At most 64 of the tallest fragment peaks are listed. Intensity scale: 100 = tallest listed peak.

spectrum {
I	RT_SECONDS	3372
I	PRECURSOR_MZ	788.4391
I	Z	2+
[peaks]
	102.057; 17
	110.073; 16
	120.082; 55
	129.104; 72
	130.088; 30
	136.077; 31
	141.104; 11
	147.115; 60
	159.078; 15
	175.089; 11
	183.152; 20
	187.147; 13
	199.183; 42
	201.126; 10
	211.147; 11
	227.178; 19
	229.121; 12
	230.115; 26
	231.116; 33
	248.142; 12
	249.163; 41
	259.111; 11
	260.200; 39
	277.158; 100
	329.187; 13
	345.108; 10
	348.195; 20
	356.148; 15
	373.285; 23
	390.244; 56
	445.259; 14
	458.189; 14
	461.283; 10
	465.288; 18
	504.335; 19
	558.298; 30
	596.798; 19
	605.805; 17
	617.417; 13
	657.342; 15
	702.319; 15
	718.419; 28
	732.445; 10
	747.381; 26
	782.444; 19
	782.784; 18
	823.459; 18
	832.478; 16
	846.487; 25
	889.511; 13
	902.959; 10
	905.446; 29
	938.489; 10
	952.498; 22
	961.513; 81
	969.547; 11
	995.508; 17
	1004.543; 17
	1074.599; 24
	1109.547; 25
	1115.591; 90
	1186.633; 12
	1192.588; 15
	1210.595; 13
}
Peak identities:
277.158 → b2
1115.591 → y11
129.104 → y1-H2O
147.115 → y1
390.244 → b3
249.163 → a2
136.077 → Imm-Y
558.298 → y11 2+
130.088 → y1-NH3
905.446 → y9
747.381 → y7
348.195 → internal YLA
1186.633 → y12
461.283 → b4
Proposed peptide: LYLAPIGTPDISGMK 90%
PTMs: none | Chemical formula: C72H118N16O21S | Theoretical neutral mass: 1574.8378 Da | Precursor mass error: +16.4 ppm | Cleavages seen: 6 of 14 | Protein match: RsmF rRNA methyltransferase first C-terminal domain-containing protein (KII88_07430, A0AB35G068) | Location: 363-377

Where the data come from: Sample details: material: bacterial cells; medium: meat simulation medium; time: exponential growth phase. Digested with trypsin. Fragmentation by HCD; spectra measured on Q Exactive HF-X.